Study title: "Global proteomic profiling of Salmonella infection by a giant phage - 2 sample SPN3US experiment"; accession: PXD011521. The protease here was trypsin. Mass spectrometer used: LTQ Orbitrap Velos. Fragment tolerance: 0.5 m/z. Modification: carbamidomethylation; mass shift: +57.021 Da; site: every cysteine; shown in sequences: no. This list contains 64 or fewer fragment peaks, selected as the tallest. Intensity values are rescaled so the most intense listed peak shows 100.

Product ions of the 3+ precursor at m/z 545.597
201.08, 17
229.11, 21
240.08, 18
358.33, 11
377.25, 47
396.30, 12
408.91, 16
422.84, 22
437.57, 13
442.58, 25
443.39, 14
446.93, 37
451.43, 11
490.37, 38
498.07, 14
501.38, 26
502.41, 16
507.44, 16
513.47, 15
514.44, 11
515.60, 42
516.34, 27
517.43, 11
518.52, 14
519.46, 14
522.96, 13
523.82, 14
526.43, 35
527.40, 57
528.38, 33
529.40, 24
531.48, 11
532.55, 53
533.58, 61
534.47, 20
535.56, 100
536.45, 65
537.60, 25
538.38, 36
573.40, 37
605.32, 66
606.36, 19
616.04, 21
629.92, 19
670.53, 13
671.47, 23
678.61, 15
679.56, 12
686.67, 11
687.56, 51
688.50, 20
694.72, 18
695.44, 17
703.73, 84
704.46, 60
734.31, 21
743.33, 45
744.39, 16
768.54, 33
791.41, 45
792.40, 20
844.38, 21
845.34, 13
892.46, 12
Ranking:
- VEGKDDVTGEDLTTR 0.99
Modifications: none
Chemical formula: C66H111N19O29
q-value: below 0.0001
Observed mass: 1633.769 Da
Order not shown by the fragments: G3-V7, T13-R15
Matched peaks: a2 201.08, b2 229.11, y3 377.25, y7 2+ or b4-H2O 396.30, b8 2+ 422.84, y8 2+ 446.93, b9 2+ 451.43, y4 490.37, b10 2+ 515.60, b11 2+ 573.40, y5 605.32, y5 isotope 606.36, b12 2+ 629.92, b13-H2O 2+ 671.47, y13 2+ 703.73, y6 734.31, b7 743.33, b7 isotope 744.39, y14 2+ 768.54, y7 791.41, y7 isotope 792.40, b8 844.38, b8 isotope 845.34, y8 892.46